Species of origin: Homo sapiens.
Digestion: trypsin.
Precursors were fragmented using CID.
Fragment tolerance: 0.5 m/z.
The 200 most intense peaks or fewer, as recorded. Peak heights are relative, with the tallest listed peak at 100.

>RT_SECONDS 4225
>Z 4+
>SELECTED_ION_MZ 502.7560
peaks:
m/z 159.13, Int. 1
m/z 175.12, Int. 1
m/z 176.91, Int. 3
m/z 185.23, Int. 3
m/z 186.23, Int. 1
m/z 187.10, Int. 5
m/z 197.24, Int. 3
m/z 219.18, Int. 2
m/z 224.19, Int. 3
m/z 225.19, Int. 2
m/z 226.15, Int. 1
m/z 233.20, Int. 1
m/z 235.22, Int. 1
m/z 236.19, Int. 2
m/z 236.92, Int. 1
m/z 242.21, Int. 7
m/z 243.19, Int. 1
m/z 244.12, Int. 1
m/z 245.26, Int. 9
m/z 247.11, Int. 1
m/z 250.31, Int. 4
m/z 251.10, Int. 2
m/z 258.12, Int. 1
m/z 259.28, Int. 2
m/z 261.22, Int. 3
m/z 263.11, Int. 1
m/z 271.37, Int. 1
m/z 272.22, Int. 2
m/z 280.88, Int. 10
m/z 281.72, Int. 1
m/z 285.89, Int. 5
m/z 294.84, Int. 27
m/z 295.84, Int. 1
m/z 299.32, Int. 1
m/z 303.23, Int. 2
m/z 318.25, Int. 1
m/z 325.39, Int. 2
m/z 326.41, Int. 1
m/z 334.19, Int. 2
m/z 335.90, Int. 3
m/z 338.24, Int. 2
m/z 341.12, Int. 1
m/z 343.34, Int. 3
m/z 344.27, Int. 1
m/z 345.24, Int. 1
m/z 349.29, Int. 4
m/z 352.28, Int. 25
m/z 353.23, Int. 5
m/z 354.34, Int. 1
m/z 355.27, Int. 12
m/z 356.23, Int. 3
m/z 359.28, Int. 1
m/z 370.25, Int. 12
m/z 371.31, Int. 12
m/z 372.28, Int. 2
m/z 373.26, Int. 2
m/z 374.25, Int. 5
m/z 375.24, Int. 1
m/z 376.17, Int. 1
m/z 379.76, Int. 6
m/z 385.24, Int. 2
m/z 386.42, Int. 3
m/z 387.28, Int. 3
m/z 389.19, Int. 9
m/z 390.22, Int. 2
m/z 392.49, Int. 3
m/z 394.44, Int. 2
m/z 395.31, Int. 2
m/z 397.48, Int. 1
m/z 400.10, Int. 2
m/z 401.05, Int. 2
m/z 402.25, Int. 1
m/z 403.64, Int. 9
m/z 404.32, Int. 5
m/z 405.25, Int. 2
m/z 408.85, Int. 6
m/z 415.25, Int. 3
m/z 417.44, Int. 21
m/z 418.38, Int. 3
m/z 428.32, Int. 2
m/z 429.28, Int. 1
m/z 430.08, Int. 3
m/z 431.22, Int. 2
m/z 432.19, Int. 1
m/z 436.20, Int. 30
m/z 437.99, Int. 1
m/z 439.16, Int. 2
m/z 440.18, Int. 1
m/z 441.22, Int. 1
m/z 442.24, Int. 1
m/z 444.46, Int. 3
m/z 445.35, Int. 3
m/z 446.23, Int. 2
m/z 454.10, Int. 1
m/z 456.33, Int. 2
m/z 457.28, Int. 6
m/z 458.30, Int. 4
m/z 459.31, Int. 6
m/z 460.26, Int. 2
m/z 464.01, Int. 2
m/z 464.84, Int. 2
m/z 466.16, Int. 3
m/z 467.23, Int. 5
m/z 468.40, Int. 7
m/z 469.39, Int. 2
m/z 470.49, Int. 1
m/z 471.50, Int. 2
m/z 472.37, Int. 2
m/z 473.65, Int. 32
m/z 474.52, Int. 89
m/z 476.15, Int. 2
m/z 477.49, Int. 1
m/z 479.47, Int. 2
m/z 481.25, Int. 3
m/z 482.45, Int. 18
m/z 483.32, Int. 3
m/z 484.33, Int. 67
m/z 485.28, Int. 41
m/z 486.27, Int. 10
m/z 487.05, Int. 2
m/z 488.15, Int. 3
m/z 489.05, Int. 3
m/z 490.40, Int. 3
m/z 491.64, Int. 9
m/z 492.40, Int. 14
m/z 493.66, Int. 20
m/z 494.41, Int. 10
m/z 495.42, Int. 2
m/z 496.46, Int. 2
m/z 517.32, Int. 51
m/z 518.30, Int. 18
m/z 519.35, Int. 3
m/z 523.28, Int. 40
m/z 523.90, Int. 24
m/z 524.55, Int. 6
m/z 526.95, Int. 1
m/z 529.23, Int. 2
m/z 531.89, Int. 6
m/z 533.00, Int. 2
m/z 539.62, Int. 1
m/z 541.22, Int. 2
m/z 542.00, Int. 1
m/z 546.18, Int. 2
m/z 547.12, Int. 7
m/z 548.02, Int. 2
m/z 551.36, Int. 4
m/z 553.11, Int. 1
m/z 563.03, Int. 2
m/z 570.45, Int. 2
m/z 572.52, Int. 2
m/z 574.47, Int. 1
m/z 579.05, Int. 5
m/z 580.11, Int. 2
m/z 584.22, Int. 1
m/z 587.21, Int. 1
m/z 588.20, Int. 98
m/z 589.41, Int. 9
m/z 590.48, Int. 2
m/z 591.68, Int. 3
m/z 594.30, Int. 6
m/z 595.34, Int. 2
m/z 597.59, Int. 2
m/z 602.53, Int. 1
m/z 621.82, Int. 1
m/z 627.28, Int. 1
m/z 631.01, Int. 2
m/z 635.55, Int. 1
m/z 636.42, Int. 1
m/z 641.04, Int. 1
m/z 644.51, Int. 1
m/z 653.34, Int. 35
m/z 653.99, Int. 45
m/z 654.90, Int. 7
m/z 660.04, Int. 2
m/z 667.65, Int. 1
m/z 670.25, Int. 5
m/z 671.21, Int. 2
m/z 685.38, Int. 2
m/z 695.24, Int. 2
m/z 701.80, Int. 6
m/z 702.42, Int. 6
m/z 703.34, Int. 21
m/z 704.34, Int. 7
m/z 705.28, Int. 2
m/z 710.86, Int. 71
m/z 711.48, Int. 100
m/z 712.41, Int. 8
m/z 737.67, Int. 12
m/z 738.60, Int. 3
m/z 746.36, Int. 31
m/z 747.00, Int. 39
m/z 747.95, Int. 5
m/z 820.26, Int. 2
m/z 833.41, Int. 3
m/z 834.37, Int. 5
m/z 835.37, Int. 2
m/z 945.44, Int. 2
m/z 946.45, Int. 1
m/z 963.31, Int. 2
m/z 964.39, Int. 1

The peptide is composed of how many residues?
It has 17 residues.

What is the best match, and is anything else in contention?
KGPSFADMEVLYWTHVK 99%

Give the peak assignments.
y4 = 484.33; y6 = 833.41; y8++ = 523.28; y10++ = 653.34; y10+++ = 436.20; y11++ = 710.86; y11+++ = 474.52; y12++ = 746.36; b4 = 370.25; b5 = 517.32; b6++ = 294.84; b7 = 703.34; b8 = 834.37; b9++ = 482.45; b7++ or b4-H2O = 352.28; y6++ or b8++ = 417.44; b5 isotope = 518.30; b7 isotope = 704.34; b8 isotope = 835.37